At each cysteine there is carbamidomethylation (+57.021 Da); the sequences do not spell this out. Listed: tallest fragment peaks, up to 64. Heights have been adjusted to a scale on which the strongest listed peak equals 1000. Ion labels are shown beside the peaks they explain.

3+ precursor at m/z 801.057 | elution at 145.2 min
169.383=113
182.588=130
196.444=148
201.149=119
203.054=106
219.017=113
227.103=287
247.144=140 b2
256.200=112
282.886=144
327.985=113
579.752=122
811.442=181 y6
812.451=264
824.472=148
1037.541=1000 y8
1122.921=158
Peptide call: VFIMDNCEELIPEYLNFVR 0.60; something else 0.40

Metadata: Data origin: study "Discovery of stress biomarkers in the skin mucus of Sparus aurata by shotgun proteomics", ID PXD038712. The sample under study is from Sparus aurata. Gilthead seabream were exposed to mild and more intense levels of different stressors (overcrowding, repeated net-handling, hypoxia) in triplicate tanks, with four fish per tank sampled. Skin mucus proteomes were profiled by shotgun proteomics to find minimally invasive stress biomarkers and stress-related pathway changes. Sample conditions: material: skin mucus; treatment: hypoxia. Digest: trypsin. Instrument for these spectra: Q Exactive.